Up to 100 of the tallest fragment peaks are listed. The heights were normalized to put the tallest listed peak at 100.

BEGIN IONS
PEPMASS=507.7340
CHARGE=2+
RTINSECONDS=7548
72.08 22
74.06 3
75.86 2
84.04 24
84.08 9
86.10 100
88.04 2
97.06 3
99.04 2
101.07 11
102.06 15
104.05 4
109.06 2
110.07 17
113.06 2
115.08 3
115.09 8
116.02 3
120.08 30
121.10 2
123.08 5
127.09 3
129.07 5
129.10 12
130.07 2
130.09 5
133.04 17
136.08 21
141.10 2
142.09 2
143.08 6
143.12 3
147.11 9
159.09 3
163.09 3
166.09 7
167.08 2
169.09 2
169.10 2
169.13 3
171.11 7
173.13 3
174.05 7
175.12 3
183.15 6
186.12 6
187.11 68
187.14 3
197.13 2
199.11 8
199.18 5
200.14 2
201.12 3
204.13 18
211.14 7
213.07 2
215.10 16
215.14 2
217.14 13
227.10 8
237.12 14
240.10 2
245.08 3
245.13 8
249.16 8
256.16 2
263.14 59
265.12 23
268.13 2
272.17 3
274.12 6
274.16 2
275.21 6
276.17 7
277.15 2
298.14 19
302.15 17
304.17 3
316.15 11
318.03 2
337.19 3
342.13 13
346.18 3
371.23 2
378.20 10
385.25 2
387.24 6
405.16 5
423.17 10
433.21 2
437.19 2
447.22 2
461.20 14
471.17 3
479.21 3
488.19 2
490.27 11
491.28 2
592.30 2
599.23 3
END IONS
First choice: DVTYIC[+57.0215]PF
Probability correct: 0.98
Monoisotopic mass: 1013.4528 Da | Precursor mass error: +0.6 ppm | Cleavages seen: 6 of 7 | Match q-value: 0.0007 | Protein match: Phosphatidylinositol-3,5-bisphosphate 3-phosphatase MTMR2 (Mtmr2, Q9Z2D1) | Residues: 90-97 | Precursor neutral mass: 1013.453 Da | Order not shown by the fragments: D1-V2
Fragment annotation: 166.09 y1+ +F; 263.14 y2+ +P; 423.17 y3+ +C[+57.0215]; 215.10 b2+ +DV; 316.15 b3+ +T; 479.21 b4+ +Y; 592.30 b5+ +I; 405.16 y3-H2O+; 298.14 b3-H2O+; 461.20 b4-H2O+; 88.04 a1+; 187.11 a2+; 173.13 internal-VT-CO; 201.12 internal-VT; 237.12 internal-TY-CO; 249.16 internal-YI-CO; 265.12 internal-TY; 274.12 internal-IC[+57.0215]; 277.15 internal-YI; 378.20 internal-TYI; 437.19 internal-YIC[+57.0215]; 72.08 imm. V; 74.06 imm. T; 86.10 imm. L/I; 120.08 imm. F; 133.04 imm. C(cam); 136.08 imm. Y

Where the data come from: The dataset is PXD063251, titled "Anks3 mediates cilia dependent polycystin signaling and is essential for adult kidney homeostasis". Species sampled: Mus musculus. Conditions of this sample: strain: Pkd1 flox/flox; Pax8rtTA; TetOCre; material: primary kidney cell culture; extract: anti-Anks3 immunoprecipitate, 75 kDa gel band. Protease for the digest: trypsin. Mass spectrometer: Q Exactive Plus.